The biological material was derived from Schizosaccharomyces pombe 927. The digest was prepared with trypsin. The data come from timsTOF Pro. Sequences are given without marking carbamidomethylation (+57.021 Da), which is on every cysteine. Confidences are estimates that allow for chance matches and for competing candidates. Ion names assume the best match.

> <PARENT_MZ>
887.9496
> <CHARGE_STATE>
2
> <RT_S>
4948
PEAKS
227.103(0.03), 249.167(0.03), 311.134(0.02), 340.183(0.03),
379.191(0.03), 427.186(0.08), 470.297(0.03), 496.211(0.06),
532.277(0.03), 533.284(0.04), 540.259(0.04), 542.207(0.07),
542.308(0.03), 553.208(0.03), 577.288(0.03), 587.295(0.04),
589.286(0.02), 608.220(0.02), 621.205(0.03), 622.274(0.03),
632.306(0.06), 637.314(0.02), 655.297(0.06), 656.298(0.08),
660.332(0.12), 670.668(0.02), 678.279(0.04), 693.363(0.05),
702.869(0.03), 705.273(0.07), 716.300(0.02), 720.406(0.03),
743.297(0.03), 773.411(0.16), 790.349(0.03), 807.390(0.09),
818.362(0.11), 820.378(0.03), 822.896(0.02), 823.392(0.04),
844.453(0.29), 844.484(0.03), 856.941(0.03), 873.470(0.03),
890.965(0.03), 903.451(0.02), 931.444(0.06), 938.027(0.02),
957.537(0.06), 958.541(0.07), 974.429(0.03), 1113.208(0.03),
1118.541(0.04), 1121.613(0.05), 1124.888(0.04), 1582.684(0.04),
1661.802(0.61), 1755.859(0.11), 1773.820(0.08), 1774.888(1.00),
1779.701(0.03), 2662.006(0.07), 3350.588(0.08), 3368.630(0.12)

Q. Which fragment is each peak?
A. precursor at 1774.888, y14 at 1661.802, y7 at 844.453, y6 at 773.411, y5 at 660.332, b7 at 818.362, internal PEAED at 542.207, internal PEAEDY at 705.273, b6 at 655.297, b8 at 931.444, y8 at 957.537, y14-NH3++ M+1 at 823.392, b5 at 540.259, y4 at 532.277, b3 at 340.183, y14-NH3++ at 822.896, a8 at 903.451

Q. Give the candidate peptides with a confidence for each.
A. IPEAEDYIALQDLER
Reliability: high, 99%
Other possibilities: n/a

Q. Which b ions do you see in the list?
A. b3, b5, b6, b7 and b8.

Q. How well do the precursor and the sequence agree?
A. By calculation the m/z is 887.9465, which means an error of +3.5 ppm.

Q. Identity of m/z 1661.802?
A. The peak at m/z 1661.802 is assigned to y14, which represents the last 14 residues (PEAEDYIALQDLER), charge 1+.